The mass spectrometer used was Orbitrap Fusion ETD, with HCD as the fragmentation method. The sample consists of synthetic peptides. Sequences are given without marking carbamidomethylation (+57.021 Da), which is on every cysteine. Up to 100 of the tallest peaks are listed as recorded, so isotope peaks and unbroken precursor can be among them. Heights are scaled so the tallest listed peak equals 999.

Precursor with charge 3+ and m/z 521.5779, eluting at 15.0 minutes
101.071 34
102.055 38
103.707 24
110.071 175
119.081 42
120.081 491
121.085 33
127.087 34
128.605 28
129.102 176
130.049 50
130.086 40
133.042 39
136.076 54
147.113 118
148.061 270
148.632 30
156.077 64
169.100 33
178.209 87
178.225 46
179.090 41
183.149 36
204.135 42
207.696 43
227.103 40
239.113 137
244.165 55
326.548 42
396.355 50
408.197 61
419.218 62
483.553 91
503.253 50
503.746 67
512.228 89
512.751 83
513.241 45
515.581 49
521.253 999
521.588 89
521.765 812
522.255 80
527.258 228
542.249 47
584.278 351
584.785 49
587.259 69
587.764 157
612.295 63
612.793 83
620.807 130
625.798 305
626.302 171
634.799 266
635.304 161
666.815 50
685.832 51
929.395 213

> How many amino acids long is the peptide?
13 amino acid residues.

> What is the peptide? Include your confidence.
{"THVRTQNSENTFE": "confident, 99%"}

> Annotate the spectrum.
Imm-Q 101.071, Imm-E 102.055, Imm-H 110.071, Imm-F 120.081, Imm-F isotope 121.085, y1-18 130.049, y1 148.061, b2 239.113, b7^2+ 419.218, parent-18^3+ 515.581, b9^2+ 527.258, b10^2+ 584.278, b10^2+ isotope 584.785, b11-18^2+ 625.798, b11-18^2+ isotope 626.302, b11^2+ 634.799, b11^2+ isotope 635.304

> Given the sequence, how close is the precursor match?
The theoretical m/z is 521.5780, which gives an error of -0.1 ppm.

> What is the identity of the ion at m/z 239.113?
The peak at m/z 239.113 is the ion b2, which here means the first 2 residues (TH), charge 1+.